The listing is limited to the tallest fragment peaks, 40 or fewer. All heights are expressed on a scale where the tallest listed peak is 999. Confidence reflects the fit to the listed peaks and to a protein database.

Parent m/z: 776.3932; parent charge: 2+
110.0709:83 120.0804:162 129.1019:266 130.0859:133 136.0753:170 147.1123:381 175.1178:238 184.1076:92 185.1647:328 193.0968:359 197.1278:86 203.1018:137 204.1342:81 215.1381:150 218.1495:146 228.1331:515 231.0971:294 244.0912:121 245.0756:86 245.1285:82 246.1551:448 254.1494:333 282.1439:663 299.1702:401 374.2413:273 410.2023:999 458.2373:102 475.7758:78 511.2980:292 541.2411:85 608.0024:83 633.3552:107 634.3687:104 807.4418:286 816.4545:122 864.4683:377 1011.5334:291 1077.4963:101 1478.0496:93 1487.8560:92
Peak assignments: 147.1123: y1 +K, 218.1495: y2 +A, 374.2413: y4 +GV, 511.2980: y5 +H, 807.4418: y8 +PAQ, 864.4683: y9 +G, 1011.5334: y10 +F, 282.1439: b3 +(-17.03)-QAV, 410.2023: b4 +Q, 541.2411: b5 +M, 129.1019: y1-H2O, 130.0859: y1-NH3, 254.1494: a3, 228.1331: internal VQ, 299.1702: internal AVQ, 110.0709: Imm-H, 120.0804: Imm-F
Suggested sequence: (-17.03)-QAVQMFGPAQHGVAK (0.99)
Formula: C69H106N20O19S
Monoisotopic mass: 1550.7664 Da
Intensity explained: 62%
Bonds covered: 9 of 14
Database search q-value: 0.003

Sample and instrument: Microbial communities from a methane-fed bioreactor using selenate as the electron acceptor were studied to link community members to methane oxidation and selenate reduction. Metagenomes from biological replicates served as the protein database for metaproteomic detection of expressed proteins. Experimental condition: organism: bioreactor microbial community (Methylocystis, Pseudoxanthomonas, Meiothermus); treatment: methane with selenate as electron acceptor. The proteins were cleaved with trypsin. The spectra come from Q Exactive Plus, and fragmentation was by HCD.